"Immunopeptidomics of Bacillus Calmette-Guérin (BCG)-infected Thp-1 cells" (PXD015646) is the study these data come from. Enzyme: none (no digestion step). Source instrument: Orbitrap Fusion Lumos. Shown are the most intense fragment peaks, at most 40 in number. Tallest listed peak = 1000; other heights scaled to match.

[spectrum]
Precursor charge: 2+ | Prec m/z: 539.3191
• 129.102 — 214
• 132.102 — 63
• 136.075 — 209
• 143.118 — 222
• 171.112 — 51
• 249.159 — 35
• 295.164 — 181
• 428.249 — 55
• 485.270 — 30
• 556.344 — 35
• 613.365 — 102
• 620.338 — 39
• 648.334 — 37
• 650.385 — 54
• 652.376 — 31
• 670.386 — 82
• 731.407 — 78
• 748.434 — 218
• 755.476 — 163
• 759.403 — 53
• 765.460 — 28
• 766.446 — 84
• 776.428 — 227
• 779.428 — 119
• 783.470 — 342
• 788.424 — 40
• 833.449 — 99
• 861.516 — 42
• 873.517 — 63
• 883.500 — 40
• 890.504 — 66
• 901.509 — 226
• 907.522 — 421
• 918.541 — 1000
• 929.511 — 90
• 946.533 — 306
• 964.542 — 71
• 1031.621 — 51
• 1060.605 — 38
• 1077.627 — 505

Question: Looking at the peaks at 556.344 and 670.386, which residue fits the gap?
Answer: The match is asparagine (N): gap 114.042, residue mass 114.043.

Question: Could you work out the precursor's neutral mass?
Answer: In daltons, 1076.624, from (m/z − 1.00728) × 2.

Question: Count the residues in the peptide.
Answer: It has 9 residues.

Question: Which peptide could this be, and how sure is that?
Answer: GLKEKNLYL
Confidence: 99%

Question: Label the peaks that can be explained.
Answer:
132.102: y1
136.075: immonium Y
143.118: a2
171.112: b2
295.164: y2
428.249: b4
485.270: int. EKNL
556.344: b5
650.385: y5
652.376: b6-H2O
670.386: b6
755.476: a7
765.460: b7-H2O
766.446: b7-NH3
779.428: y6
783.470: b7
890.504: y7-NH3
907.522: y7
918.541: a8
929.511: b8-NH3
946.533: b8
1077.627: prec

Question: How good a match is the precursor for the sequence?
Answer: That is an error of +0.6 ppm, since the calculated m/z is 539.3188.